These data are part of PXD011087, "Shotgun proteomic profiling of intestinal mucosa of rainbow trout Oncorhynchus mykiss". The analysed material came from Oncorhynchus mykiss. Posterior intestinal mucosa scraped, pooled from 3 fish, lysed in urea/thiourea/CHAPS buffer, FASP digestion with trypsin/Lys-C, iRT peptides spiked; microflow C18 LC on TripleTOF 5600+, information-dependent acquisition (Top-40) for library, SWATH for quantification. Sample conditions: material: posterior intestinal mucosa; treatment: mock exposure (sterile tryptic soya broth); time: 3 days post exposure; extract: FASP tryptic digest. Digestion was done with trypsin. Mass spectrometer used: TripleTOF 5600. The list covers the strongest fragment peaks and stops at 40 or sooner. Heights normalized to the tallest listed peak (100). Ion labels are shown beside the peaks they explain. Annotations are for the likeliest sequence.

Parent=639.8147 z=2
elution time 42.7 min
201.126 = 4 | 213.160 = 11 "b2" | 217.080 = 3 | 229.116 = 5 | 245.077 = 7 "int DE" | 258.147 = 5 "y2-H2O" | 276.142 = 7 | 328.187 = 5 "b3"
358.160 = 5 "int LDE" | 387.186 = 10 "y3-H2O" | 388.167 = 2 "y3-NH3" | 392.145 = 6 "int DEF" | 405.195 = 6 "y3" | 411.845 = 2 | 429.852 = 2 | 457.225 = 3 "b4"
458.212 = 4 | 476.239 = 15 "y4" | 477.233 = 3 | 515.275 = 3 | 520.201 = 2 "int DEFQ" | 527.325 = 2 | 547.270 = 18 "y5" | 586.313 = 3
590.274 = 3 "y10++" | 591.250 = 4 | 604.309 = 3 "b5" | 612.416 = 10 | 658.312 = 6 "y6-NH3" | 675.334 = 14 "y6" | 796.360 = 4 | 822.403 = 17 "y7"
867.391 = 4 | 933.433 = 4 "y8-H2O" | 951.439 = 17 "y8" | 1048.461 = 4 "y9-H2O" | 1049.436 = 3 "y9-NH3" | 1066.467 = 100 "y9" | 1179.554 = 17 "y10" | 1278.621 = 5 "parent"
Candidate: VLDEFQAAEEK
Probability correct: 99%
Modifications: none
Formula: C56H87N13O21
Calculated mass: 1277.6139 Da
Order taken from the database: E9-K11